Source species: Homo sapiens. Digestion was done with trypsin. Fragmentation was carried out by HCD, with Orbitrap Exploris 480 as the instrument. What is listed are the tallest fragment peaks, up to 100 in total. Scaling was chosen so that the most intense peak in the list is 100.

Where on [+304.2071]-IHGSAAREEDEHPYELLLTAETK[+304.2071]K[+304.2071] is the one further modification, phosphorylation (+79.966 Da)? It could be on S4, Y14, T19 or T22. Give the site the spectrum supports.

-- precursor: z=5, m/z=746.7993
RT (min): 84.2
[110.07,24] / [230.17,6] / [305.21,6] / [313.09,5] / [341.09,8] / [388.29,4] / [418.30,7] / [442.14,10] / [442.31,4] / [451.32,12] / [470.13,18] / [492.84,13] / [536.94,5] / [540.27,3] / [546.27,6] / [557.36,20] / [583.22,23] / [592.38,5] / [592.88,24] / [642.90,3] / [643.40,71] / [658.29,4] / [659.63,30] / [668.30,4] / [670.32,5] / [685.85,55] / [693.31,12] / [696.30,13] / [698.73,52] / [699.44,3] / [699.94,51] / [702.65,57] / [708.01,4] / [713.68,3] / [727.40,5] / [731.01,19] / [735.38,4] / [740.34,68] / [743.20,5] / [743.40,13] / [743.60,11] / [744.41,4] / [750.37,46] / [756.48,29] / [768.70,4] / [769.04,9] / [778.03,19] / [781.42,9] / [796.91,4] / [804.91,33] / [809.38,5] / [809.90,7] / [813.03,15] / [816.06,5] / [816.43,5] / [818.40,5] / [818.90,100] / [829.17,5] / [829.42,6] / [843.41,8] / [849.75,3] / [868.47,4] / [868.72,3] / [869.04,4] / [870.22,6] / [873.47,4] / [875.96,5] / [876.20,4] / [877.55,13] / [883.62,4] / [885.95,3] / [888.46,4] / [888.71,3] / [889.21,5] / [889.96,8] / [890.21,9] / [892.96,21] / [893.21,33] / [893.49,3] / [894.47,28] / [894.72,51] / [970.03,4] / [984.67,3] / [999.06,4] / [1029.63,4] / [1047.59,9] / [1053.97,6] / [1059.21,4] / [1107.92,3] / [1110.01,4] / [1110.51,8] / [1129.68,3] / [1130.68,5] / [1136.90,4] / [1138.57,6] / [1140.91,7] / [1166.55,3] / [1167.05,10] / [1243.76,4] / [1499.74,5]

y6^2 at 643.40, b15^3 at 702.65 and b16^3 at 740.34 can be matched with the modification on Y14, but not with it on T19. When tested against y6^2 at 643.40, b15^3 at 702.65 and b16^3 at 740.34, the placement at Y14 holds and the placement at T22 does not. b10^2 at 685.85, y12^3 at 698.73 and b12^2 at 818.90: consistent with Y14, not with S4. So it is Y14: [+304.2071]-IHGSAAREEDEHPY[+79.9663]ELLLTAETK[+304.2071]K[+304.2071].

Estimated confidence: near certain
Labelled peaks:
mz,ion
110.07,immonium H
305.21,whole tag
313.09,int PY[+79.9663]-CO
341.09,int PY[+79.9663]
418.30,b1
442.31,y2^2
451.32,y1
470.13,int PY[+79.9663]E
492.84,y3^2
546.27,b12^3
557.36,y4^2
583.22,int PY[+79.9663]EL
592.88,y5^2
643.40,y6^2
659.63,b14^3
685.85,b10^2
696.30,int PY[+79.9663]ELL
698.73,y12^3
699.94,y7^2
702.65,b15^3
740.34,b16^3
743.20,precursor-H2O^5
743.40,precursor-NH3^5
743.60,precursor-NH3^5+i
744.41,y13^3
750.37,b11^2
756.48,y8^2
778.03,b17^3
809.38,int PY[+79.9663]ELLL
809.90,b12-H2O^2
813.03,y9^2
818.90,b12^2
877.55,y10^2
883.62,y2
984.67,y3
999.06,y11^2
1047.59,y12^2
1059.21,y22^3
1110.01,b16^2
1110.51,b16^2+i
1166.55,b17^2
1499.74,b11